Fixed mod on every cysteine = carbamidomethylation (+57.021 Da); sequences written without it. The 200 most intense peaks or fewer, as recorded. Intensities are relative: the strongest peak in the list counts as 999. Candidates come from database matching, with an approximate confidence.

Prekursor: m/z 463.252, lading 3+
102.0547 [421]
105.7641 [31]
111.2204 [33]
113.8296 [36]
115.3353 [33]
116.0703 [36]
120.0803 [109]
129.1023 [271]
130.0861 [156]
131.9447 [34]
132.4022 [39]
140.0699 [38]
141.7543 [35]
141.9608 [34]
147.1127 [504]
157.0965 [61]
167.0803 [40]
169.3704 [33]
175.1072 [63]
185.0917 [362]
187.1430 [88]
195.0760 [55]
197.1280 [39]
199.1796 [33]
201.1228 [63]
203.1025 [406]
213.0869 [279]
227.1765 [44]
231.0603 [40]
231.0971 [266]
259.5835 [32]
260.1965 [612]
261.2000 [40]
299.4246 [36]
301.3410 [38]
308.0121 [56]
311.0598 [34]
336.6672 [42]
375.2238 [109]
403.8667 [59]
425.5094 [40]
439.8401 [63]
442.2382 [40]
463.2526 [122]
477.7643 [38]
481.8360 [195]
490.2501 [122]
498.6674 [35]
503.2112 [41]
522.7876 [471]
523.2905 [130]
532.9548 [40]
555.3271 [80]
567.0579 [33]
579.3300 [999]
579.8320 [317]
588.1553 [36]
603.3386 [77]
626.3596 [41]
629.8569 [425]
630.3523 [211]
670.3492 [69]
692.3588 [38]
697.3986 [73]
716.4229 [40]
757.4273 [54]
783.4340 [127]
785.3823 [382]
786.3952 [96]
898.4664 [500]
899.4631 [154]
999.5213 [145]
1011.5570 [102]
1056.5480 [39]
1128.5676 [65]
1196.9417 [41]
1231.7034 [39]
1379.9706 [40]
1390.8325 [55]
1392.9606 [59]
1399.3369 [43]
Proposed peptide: [+42.0106]-STIGRDLIDDLK [firm, 99%]
Modifications: acetylation on the N-terminus; Calculated mass: 1386.7355 Da; Intensity explained: 57%; Protein: Annexin A4 (ANXA4, P09525); Residues: 58-69
Matched peaks:
a(1): 102.0547
y(1)-H2O: 129.1023
y(1)-NH3: 130.0861
y(1): 147.1127
int. LI-CO: 199.1796
a(2): 203.1025
b(2)-H2O: 213.0869
int. LI: 227.1765
int. DD: 231.0603
b(2): 231.0971
y(2): 260.1965
y(2) 13C: 261.2000
b(6)²⁺: 336.6672
y(3): 375.2238
int. IGRD: 442.2382
prec³⁺: 463.2526
y(4): 490.2501
y(9)²⁺: 522.7876
y(9)²⁺ 13C: 523.2905
y(10)²⁺: 579.3300
y(10)²⁺ 13C: 579.8320
y(5): 603.3386
y(11)²⁺: 629.8569
y(6): 716.4229

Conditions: Sample: Homo sapiens. The sample was digested using trypsin. Fragmentation by HCD.